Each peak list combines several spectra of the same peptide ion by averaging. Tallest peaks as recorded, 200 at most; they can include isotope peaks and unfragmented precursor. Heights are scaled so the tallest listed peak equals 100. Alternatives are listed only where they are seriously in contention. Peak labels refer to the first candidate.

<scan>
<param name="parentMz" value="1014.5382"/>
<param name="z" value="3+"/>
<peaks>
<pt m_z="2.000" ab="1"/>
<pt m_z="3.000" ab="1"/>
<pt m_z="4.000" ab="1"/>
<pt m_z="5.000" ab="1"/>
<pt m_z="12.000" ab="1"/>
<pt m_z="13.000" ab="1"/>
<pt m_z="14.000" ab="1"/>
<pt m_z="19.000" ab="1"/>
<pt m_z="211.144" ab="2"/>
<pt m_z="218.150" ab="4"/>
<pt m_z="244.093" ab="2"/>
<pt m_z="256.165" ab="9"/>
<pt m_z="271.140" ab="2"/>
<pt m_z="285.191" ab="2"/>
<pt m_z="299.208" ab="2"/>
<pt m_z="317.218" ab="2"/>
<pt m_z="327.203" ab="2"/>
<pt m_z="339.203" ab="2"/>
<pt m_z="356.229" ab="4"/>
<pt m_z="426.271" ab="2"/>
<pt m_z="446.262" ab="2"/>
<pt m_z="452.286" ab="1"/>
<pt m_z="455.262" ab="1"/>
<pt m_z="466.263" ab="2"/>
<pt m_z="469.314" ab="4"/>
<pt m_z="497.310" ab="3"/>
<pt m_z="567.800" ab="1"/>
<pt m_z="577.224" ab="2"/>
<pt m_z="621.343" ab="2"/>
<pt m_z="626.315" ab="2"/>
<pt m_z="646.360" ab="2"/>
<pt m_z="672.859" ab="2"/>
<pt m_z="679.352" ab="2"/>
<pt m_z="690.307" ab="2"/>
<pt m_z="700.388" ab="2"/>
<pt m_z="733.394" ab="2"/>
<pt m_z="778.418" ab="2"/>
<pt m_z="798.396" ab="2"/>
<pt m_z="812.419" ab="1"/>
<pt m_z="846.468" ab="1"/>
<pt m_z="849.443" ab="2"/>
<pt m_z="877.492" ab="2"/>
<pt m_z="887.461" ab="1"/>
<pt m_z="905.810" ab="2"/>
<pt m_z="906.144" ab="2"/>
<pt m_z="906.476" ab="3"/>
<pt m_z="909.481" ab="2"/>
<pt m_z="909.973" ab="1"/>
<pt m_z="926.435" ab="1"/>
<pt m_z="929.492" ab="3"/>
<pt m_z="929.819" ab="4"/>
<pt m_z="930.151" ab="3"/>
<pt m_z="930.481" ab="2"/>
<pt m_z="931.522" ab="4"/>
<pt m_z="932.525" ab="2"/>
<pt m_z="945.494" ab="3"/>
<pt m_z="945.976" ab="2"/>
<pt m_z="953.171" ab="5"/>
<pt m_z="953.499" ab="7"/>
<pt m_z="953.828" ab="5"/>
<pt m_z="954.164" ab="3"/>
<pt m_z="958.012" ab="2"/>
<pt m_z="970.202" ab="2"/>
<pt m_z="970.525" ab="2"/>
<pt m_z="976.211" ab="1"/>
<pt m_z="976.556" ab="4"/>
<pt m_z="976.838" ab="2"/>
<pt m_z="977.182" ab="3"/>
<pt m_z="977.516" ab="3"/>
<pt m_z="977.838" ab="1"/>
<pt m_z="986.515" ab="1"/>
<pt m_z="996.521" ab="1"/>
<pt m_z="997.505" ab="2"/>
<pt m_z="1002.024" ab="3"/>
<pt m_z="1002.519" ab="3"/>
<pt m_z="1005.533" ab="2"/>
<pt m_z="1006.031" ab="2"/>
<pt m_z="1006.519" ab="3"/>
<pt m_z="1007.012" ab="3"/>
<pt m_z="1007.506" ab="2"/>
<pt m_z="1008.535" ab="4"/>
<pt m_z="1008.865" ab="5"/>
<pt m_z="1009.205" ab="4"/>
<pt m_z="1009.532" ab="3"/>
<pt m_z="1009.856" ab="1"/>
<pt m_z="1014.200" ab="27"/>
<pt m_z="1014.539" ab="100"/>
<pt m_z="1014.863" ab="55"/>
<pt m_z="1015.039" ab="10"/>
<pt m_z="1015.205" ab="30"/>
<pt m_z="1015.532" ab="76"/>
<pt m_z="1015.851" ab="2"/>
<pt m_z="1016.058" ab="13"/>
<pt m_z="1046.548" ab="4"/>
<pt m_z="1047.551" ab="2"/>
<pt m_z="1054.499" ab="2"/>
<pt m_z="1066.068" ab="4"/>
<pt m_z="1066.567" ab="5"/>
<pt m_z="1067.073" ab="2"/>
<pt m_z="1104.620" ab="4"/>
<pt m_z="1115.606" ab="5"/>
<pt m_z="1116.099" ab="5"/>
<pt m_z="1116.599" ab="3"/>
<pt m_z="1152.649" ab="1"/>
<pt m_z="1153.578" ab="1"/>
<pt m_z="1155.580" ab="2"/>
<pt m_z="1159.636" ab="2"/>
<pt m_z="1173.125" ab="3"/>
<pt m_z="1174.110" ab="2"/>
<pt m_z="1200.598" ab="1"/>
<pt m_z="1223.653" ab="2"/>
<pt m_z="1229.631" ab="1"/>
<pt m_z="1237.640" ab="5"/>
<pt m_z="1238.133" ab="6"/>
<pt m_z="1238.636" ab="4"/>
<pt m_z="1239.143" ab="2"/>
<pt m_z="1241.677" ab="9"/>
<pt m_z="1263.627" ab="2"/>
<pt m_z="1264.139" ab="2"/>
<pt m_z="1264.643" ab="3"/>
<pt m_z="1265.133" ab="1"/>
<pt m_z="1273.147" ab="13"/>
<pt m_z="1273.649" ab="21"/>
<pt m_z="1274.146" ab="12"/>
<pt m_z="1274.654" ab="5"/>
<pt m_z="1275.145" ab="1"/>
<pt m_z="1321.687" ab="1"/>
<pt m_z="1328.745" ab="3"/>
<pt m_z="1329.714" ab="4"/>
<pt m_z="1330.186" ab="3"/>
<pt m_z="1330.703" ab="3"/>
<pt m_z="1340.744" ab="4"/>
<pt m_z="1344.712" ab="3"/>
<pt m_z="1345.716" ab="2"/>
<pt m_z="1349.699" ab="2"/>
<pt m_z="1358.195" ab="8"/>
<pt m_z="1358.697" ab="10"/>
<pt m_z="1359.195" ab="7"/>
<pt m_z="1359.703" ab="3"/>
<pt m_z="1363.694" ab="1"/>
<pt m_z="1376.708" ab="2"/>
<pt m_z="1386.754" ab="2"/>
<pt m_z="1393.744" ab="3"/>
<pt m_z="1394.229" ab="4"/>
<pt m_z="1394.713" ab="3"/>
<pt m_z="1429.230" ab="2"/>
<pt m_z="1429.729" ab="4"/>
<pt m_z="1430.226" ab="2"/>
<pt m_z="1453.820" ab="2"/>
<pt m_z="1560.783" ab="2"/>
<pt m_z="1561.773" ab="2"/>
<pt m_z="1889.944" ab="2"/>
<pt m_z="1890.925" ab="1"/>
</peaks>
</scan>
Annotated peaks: {"218.150": "y2 +AK", "317.218": "y3 +V", "446.262": "y4 +E", "931.522": "y8", "466.263": "y8++", "1046.548": "y9 +D", "1159.636": "y10 +I", "1344.712": "y12 +GQ", "672.859": "y12++", "1560.783": "y14 +SE", "1889.944": "y17 +SEL", "945.494": "y17++", "1002.024": "y18++ +I", "1066.068": "y19++ +K", "1115.606": "y20++ +V", "1173.125": "y21++ +D", "1237.640": "y22++ +E", "1273.147": "y23++ +A", "1329.714": "y24++ +I", "1358.195": "y25++ +G", "1393.744": "y26++ +A", "929.492": "y26+++", "1429.230": "y27++ +A", "953.171": "y27+++", "976.838": "y28+++ +A", "256.165": "b3 +LAA", "327.203": "b4 +A", "497.310": "b6 +GI", "812.419": "b9 +AED", "1152.649": "b12 +VKI", "849.443": "b17++", "299.208": "y3-H2O", "1264.643": "y23-NH3++", "1349.699": "y25-NH3++", "469.314": "a6", "1008.535": "precursor-H2O+++", "1014.539": "precursor+++", "271.140": "int(AAAG)", "929.819": "y26+++ iso1", "930.151": "y26+++ iso2", "930.481": "y26+++ iso3", "932.525": "y8 iso1", "953.499": "y27+++ iso1", "953.828": "y27+++ iso2", "954.164": "y27+++ iso3", "977.182": "y28+++ iso1", "977.516": "y28+++ iso2", "977.838": "y28+++ iso3", "1002.519": "y18++ iso1", "1008.865": "precursor-H2O+++ iso1", "1009.205": "precursor-H2O+++ iso2", "1009.532": "precursor-H2O+++ iso3", "1014.863": "precursor+++ iso1", "1015.205": "precursor+++ iso2", "1015.532": "precursor+++ iso3", "1047.551": "y9 iso1", "1066.567": "y19++ iso1", "1067.073": "y19++ iso2", "1116.099": "y20++ iso1", "1116.599": "y20++ iso2", "1238.133": "y22++ iso1", "1238.636": "y22++ iso2", "1239.143": "y22++ iso3", "1265.133": "y23-NH3++ iso1", "1273.649": "y23++ iso1", "1274.146": "y23++ iso2", "1274.654": "y23++ iso3", "1345.716": "y12 iso1", "1358.697": "y25++ iso1", "1359.195": "y25++ iso2", "1359.703": "y25++ iso3", "1394.229": "y26++ iso1", "1394.713": "y26++ iso2", "1429.729": "y27++ iso1", "1430.226": "y27++ iso2", "1561.773": "y14 iso1", "1890.925": "y17 iso1"}
Proposed sequence: LAAAGIAEDVKISELSEGQIDTLRDEVAK
Conf.: very high, 99%
Calculated monoisotopic mass: 3040.5928 Da
Backbone bonds with an ion: 20 of 28
From protein: Small ribosomal subunit protein uS13 (rpsM, P0A7S9)
Location: 34-62
Order not shown by the fragments: S13-L15, S16-E17, G18-Q19, T22-D25, A28-K29

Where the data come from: Species: Escherichia coli. Spectra were acquired by HCD fragmentation.